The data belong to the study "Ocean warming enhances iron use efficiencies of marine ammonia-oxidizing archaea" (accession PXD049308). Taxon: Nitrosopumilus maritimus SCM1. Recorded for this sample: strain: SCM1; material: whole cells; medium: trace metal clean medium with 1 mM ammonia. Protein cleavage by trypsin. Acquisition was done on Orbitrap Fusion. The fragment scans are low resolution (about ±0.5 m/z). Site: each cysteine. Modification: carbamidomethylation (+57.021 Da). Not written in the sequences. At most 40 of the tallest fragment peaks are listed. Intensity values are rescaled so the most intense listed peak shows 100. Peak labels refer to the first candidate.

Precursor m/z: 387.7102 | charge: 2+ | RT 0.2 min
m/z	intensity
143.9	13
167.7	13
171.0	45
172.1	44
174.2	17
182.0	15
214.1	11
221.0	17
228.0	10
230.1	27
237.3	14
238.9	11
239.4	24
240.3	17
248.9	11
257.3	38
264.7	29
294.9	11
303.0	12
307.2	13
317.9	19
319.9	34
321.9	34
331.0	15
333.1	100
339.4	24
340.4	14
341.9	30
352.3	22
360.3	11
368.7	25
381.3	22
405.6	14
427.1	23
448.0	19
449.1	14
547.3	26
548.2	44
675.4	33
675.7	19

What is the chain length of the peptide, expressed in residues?
Its length is 7 residues.

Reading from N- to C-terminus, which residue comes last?
Arginine, written R.

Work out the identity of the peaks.
333.1: y3 | 547.3: y5 | 675.4: y6

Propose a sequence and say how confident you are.
  VQVDSAR, probability 98%